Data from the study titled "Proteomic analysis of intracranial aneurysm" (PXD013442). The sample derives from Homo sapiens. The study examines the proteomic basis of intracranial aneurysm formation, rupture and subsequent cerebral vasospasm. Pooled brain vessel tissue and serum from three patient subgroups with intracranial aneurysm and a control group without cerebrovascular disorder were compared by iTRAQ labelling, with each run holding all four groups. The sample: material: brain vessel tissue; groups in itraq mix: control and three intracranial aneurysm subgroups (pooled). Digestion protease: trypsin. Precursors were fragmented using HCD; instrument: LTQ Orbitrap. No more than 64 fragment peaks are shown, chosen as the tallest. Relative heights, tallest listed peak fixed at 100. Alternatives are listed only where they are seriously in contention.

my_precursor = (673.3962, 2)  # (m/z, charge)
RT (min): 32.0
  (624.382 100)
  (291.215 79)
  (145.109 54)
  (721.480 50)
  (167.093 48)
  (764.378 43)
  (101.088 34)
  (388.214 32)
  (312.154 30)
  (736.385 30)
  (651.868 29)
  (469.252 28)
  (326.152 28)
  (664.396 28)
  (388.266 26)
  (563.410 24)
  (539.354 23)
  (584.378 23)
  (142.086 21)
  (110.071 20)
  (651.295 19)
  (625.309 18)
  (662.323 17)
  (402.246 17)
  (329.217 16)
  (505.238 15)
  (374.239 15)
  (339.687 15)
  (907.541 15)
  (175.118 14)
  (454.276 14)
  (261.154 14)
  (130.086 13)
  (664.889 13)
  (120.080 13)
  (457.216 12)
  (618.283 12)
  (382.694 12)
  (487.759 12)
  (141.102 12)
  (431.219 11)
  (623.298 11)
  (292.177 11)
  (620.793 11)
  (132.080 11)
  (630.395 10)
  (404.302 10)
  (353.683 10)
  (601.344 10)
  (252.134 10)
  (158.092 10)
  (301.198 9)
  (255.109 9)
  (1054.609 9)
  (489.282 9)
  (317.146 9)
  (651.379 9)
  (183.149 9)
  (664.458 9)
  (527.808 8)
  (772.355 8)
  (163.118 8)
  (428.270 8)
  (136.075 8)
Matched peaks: y1+ at 291.215, y2+ at 563.410, y3+ at 664.458, y4+ at 721.480, y6+ at 907.541, y6++ at 454.276, y7+ at 1054.609, y7++ at 527.808, b1+ at 292.177, b4+ at 625.309, precursor-H2O++ at 664.396, F immonium at 120.080, cleaved tag at 145.109
Possible identities:
1) [iTRAQ4plex]-FFGEGTK[iTRAQ4plex]K[iTRAQ4plex] - 99%
Elemental formula: C55[13C]9H100N13[15N]3O15; Calculated mass: 1344.7767 Da; Precursor error: +0.8 ppm; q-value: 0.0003; Neutral mass: 1344.778 Da; Order not fixed by the main ion series: G3-E4